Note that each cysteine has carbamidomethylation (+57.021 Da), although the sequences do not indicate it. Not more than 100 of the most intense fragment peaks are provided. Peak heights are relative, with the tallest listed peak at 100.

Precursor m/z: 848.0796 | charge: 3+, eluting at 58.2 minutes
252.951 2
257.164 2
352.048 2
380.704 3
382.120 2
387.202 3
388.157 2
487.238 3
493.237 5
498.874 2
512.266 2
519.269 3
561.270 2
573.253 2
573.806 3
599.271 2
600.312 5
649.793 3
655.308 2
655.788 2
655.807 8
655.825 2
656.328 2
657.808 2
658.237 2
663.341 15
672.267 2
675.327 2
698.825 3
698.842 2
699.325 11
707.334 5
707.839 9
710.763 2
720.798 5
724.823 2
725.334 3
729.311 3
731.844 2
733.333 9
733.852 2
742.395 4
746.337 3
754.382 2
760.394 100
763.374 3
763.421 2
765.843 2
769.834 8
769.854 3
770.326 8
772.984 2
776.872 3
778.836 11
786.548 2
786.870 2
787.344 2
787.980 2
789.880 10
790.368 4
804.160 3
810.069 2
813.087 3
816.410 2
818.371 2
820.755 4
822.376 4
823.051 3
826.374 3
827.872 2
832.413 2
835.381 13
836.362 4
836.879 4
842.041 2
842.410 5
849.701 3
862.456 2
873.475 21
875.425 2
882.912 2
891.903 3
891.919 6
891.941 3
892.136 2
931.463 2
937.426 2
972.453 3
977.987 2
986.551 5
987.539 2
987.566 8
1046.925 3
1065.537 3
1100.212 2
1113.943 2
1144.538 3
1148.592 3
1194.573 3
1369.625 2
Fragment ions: 493.237 (y5+) | 663.341 (y7+) | 760.394 (y8+) | 380.704 (y8++) | 873.475 (y9+) | 986.551 (y10+) | 573.806 (y11++) | 600.312 (b6+) | 1065.537 (b11+) | 1194.573 (b12+) | 655.308 (b13++) | 698.825 (b14++) | 778.836 (b15++) | 835.381 (b16++) | 891.919 (b17++) | 769.834 (b15-H2O++) | 826.374 (b16-H2O++) | 882.912 (b17-H2O++) | 842.410 (parent-NH3+++) | 387.202 (internal-CLL)
Assignment: VGVCALHGGTLEDSCLLPGLAMSGK
Estimated probability: 90%
Chemical formula: C107H180N30O35S3; Cleavages seen: 10 of 24; Observed mass: 2541.217 Da

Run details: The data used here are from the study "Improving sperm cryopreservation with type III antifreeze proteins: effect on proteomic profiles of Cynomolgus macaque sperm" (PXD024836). Conditions of this sample: organism: Macaca fascicularis; material: sperm. For digestion, trypsin was used. The mass spectrometer used for acquisition was timsTOF Pro.